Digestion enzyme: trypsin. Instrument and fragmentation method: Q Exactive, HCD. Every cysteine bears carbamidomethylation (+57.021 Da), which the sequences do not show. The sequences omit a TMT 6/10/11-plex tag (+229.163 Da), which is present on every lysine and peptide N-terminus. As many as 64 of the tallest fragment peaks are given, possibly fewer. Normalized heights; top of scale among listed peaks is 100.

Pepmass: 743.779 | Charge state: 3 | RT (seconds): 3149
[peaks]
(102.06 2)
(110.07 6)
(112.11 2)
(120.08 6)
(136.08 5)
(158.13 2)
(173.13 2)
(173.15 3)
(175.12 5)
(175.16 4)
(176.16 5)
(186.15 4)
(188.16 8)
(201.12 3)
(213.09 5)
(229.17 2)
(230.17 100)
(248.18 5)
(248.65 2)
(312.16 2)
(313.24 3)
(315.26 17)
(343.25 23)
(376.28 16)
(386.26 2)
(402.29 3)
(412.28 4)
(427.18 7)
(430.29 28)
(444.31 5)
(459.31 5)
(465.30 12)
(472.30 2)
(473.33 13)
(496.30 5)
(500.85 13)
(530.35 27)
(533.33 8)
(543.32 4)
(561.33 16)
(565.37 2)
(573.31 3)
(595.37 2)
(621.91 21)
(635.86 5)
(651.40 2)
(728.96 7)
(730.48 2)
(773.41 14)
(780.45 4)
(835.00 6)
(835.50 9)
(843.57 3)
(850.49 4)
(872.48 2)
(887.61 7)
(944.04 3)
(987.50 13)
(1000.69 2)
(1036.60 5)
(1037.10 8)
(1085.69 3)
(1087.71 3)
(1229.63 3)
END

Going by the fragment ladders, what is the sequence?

Neutral mass 2228.315 Da (precursor m/z 743.779, 3+).

y series, reading in from the C-terminus, initial value water plus a proton (19.018):
y1 376.28: +357.26 = K(+229.16)
y2 473.33: +97.05 = P
y3 530.35: +57.02 = G
y4 887.61: +357.26 = K(+229.16)
y5 1000.69: +113.08 = L/I
From the final y ion to the whole peptide (MH+): 1228.63 = a gap of unknown composition

b-ion ladder, read starting at the N-terminus, from a single proton (1.007):
b1 343.25: +342.24 = L/I with the terminal +229.16
b2 430.29: +87.04 = S
b3 561.33: +131.04 = M
b5 773.41: +212.08 = a mass that would fit D + P
b6 872.48: +99.07 = V
b7 987.50: +115.02 = D
b9 1229.63: +242.13 = a mass that would fit E + L/I

These steps get as far as LSM(212.08 Da)VD(242.13 Da)LKGPK, leaving the gaps open. Mass does not tell L from I, so L stands for either.

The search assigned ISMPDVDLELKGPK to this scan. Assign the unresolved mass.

- PD: calculated 212.080, observed 212.08
- LE: calculated 242.127, observed 242.13
Its calculated mass is 2228.306 Da, and the precursor gives 2228.315.

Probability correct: 0.99
Fragment ions:
230.17: intact tag
430.29: b2
530.35: y3
343.25: b1
621.91: y7++
315.26: a1
561.33: b3
376.28: y1
773.41: b5
987.50: b7
473.33: y2
500.85: y5++
835.50: y11++ isotope
533.33: a3
427.18: internal PDVD
887.61: y4
728.96: y9++
835.00: y11++
444.31: y4++
213.09: internal PD
543.32: b3-H2O
850.49: b11++
412.28: b2-H2O
1229.63: b9
402.29: a2
944.04: y13++
1000.69: y5
312.16: internal PDV
565.37: y6++
102.06: Imm-E
872.48: b6